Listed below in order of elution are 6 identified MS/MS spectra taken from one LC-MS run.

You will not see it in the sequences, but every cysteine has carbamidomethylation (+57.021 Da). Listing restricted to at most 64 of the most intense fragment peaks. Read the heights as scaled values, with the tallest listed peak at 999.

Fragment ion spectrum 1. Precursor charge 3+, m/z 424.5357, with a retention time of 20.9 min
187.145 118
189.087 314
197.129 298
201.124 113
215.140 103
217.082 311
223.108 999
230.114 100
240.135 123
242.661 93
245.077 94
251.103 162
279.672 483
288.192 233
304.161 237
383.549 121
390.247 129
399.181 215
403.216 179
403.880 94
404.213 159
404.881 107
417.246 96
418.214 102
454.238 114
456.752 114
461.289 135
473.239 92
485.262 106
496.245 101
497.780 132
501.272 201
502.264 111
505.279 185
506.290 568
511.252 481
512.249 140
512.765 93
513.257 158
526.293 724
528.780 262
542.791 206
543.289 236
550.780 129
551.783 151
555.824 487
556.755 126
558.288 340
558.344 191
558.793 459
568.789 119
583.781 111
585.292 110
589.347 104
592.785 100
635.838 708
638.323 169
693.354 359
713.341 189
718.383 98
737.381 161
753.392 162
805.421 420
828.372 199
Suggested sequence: SYSESEKQWK (prob. 99%)
Marked peaks: 223.108 = a2, 251.103 = b2, 403.216 = y6 2+, 511.252 = y8 2+, 583.781 = y9-H2O 2+, 589.347 = y4, 592.785 = y9 2+, 718.383 = y5, 805.421 = y6

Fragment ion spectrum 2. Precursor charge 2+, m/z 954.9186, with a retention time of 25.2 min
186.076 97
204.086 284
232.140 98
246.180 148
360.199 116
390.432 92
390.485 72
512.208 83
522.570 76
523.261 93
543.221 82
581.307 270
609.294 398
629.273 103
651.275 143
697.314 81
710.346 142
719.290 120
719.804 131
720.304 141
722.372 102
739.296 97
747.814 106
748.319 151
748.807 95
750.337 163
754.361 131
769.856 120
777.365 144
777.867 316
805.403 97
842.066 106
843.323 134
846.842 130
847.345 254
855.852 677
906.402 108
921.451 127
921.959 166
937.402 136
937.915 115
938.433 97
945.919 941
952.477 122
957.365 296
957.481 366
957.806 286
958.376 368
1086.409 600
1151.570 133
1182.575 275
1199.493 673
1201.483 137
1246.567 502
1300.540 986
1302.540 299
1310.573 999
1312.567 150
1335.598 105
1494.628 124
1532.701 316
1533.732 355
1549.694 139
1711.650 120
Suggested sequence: VVSEGHTLENCCYQGR (prob. 99%)
Marked peaks: 232.140 = y2, 360.199 = y3, 523.261 = y4, 581.307 = a6, 609.294 = b6, 710.346 = b7, 739.296 = y12-NH3 2+, 747.814 = y12 2+, 748.319 = y12 2+ M+1, 843.323 = y6, 846.842 = y14-H2O 2+, 847.345 = y14-NH3 2+, 855.852 = y14 2+, 945.919 = precursor-H2O 2+, 952.477 = b9, 957.365 = y7, 1086.409 = y8, 1199.493 = y9, 1300.540 = y10, 1494.628 = y12

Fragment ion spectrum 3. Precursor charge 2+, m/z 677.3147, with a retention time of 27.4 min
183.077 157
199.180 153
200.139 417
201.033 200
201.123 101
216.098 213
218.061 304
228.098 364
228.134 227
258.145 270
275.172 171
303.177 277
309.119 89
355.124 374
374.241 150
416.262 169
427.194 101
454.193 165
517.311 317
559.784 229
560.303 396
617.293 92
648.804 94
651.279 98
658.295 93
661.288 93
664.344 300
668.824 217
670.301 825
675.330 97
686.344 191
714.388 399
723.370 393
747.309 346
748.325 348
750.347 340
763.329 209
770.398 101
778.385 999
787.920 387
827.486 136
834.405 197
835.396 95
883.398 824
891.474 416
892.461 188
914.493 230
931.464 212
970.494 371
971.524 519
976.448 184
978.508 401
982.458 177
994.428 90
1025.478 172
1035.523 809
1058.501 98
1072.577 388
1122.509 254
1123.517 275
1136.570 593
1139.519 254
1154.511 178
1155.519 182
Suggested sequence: GCTGSLNM[+15.9949]TLQR (prob. 99%)
Marked peaks: 218.061 = b2, 258.145 = int(GSL), 303.177 = y2, 416.262 = y3, 517.311 = y4, 559.784 = y10-H2O 2+, 648.804 = y11 2+, 664.344 = y5, 714.388 = y6-CH4SO, 778.385 = y6, 891.474 = y7, 971.524 = y9-CH4SO, 978.508 = y8, 1035.523 = y9, 1072.577 = y10-CH4SO, 1136.570 = y10
Looks chimeric with: EAGDVCYADVQK [z=2] - 275.172 = y2, 374.241 = y3, 560.303 = y5, 723.370 = y6, 883.398 = y7, 1154.511 = y10

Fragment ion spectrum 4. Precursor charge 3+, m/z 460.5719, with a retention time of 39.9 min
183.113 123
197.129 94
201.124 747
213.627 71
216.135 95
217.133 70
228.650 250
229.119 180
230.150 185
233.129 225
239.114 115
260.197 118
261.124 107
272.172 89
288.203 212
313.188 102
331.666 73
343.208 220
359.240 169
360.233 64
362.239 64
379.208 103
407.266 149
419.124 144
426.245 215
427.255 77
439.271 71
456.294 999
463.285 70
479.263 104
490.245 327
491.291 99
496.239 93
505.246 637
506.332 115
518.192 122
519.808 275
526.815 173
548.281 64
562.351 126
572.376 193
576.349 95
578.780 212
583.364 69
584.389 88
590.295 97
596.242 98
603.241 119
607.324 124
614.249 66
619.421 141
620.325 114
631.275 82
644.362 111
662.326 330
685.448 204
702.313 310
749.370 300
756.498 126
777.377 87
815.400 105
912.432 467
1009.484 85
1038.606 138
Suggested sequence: THSSNSM[+15.9949]LVFLK (prob. 90%)
Marked peaks: 239.114 = b2, 260.197 = y2, 407.266 = y3, 506.332 = y4, 596.242 = b6-H2O, 614.249 = b6, 619.421 = y5

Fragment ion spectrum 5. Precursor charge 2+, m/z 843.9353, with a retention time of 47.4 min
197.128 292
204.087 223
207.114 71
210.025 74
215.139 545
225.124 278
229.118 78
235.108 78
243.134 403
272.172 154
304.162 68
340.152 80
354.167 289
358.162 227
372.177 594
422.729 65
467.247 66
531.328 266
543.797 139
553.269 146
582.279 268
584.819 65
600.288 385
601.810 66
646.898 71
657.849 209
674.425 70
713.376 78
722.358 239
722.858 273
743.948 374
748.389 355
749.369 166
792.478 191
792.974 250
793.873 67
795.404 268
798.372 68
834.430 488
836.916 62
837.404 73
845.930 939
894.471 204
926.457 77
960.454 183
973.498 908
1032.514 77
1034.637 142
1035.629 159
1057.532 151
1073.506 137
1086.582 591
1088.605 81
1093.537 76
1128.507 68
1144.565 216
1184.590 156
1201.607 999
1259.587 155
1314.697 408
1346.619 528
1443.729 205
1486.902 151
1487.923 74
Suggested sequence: EIEIDIEPTDKVER isolated at M+1 (prob. 90%)
Marked peaks: 215.139 = a2, 225.124 = b2-H2O, 229.118 = int(ID), 243.134 = b2, 304.162 = y2, 340.152 = int(EID-H2O), 354.167 = b3-H2O, 358.162 = int(EID), 372.177 = b3, 422.729 = y7 2+, 467.247 = b4-H2O, 531.328 = y4, 543.797 = y9 2+, 582.279 = b5-H2O, 600.288 = b5, 657.849 = y11 2+, 713.376 = b6, 834.430 = precursor-H2O 2+, 973.498 = y8, 1086.582 = y9, 1184.590 = y10-NH3, 1201.607 = y10, 1314.697 = y11, 1443.729 = y12

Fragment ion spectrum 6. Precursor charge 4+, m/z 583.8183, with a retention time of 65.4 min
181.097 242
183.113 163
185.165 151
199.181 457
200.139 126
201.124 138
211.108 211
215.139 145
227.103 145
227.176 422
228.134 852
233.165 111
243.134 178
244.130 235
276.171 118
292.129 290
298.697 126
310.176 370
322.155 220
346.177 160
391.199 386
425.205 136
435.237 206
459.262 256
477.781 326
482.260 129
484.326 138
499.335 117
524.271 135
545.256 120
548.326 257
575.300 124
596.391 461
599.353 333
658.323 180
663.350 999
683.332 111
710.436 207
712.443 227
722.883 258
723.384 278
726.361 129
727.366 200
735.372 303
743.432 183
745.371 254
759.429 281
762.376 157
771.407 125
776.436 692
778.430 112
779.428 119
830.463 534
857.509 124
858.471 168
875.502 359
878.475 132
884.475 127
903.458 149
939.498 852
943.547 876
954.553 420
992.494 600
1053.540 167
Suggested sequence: YQLEIKIPETYPFNPPKVR (prob. 90%)
Marked peaks: 292.129 = b2, 298.697 = y5 2+, 477.781 = y8 2+, 482.260 = y12 3+, 499.335 = y4, 596.391 = y5, 710.436 = y6, 722.883 = y12 2+, 723.384 = y12 2+ M+1, 779.428 = y13 2+, 857.509 = y7, 954.553 = y8

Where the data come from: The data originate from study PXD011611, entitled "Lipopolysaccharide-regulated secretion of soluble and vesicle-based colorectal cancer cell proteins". This sample is of Homo sapiens origin. Recorded for this sample: health: colorectal cancer. Peptides were produced with trypsin as the protease. Instrument and fragmentation method: Q Exactive, HCD.